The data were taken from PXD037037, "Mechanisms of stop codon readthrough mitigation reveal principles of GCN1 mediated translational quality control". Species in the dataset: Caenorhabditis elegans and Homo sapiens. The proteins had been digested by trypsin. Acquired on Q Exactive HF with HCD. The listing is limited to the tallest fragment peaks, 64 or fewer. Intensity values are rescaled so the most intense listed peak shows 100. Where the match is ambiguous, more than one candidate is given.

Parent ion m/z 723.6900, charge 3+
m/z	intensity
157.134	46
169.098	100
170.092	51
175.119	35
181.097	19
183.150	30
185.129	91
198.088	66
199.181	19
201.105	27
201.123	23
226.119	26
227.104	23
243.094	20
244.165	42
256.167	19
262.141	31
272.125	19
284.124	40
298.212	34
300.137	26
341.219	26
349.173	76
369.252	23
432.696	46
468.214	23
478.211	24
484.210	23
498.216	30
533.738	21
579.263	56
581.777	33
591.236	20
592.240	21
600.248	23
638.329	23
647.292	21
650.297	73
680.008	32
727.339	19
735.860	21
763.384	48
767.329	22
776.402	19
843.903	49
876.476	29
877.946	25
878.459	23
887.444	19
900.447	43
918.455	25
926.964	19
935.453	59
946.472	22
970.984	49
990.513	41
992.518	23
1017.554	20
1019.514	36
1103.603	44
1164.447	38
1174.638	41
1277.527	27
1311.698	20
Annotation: 262.141 = y2 +DK, 349.173 = y3 +S, 478.211 = y4 +E, 579.263 = y5 +T, 650.297 = y6 +A, 763.384 = y7 +L, 876.476 = y8 +L, 990.513 = y9 +N, 1103.603 = y10 +L, 1174.638 = y11 +A, 1311.698 = y12 +H, 877.946 = y16++, 935.453 = y17++ +D, 970.984 = y18++ +A, 1019.514 = y19++ +P, 680.008 = y19+++, 300.137 = b3 +MPA, 498.216 = b9++, 533.738 = b10++ +A, 647.292 = b12++ +LN, 926.964 = y17-NH3++, 201.105 = a2, 284.124 = int(PAD), 298.212 = int(LLA), 341.219 = int(LNL)
Possible peptides:
1) MPADSLNEHALNLLATESDK 0.99
Precursor mass error: +2.9 ppm
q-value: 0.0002
Measured neutral mass: 2168.048 Da